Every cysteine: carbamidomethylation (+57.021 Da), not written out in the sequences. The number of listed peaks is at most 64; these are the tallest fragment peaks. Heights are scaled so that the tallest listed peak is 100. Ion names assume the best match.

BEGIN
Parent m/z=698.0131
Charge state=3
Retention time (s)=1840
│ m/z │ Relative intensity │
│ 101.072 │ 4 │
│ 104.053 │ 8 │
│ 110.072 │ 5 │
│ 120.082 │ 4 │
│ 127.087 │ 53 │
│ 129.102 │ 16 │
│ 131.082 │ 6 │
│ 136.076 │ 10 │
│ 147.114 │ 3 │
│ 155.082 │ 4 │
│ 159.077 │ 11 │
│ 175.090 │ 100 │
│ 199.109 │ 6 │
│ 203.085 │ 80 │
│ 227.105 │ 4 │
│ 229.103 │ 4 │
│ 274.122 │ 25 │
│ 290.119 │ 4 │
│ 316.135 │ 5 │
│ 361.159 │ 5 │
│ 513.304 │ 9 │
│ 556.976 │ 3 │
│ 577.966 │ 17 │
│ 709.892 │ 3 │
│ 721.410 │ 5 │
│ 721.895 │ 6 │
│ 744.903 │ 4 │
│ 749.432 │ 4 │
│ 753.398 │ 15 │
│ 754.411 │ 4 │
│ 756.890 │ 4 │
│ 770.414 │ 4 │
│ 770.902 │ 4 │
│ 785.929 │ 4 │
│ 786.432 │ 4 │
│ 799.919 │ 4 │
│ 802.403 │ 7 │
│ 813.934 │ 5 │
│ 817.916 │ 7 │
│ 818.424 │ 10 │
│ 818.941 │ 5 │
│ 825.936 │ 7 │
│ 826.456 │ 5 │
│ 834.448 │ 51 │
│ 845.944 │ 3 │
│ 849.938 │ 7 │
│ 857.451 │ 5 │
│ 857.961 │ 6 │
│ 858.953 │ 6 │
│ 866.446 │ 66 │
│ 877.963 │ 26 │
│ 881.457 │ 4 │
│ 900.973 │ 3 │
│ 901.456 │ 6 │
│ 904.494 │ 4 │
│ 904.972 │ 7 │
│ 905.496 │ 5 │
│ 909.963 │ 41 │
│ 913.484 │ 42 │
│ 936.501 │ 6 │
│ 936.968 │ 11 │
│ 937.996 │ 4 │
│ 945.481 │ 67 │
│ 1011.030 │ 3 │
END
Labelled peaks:
y1: 147.114
y12 2+: 753.398
y13 2+: 817.916
y14 2+: 866.446
y15 2+: 909.963
y16 2+: 945.481
b2: 203.085
b3: 274.122
b4: 361.159
y1-H2O: 129.102
y14-CH4SO 2+: 834.448
y15-CH4SO 2+: 877.963
y15-NH3 2+: 901.456
y16-CH4SO 2+: 913.484
y16-NH3 2+: 936.968
a2: 175.090
int. AS-CO: 131.082
int. AS: 159.077
int. PE-CO: 199.109
int. PE: 227.105
int. MAS: 290.119
Imm-M: 104.053
y13 2+ M+1: 818.424
Putative IDs:
  AMASPESGLEVRDRM(ox)WLK (prob. 90%)
Mods: oxidation on M15
Monoisotopic mass: 2091.0241 Da
Share of listed intensity explained: 70%
Backbone bonds with an ion: 6 of 17
Source protein: Segment polarity protein dishevelled homolog DVL-3 (DVL3, Q92997)
Observed mass: 2091.017 Da

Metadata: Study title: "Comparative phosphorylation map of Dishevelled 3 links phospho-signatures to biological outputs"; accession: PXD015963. Sample source (organism): Homo sapiens. The study maps phosphorylation of human DVL3 induced by eight kinases (CK1ε, NEK2, PLK1, CK2α, RIPK4, PKCδ, TTBK2, Aurora A) to link phospho-signatures to function. FLAG-DVL3 was overexpressed in HEK293T cells alone (two controls per experiment) or with one kinase in three independent experiments. Immunoprecipitated DVL3 was analysed both unenriched (site occupancy) and after TiO2 phosphopeptide enrichment. Sample details: strain: HEK293T; material: cells, anti-FLAG immunoprecipitate (DVL3 gel band); genotype: FLAG-DVL3 overexpression; treatment: CK2α co-expression; extract: TiO2 phosphopeptide enrichment. Cleaved with trypsin. Peptides were fragmented with HCD and the spectra were recorded on LTQ Orbitrap Elite.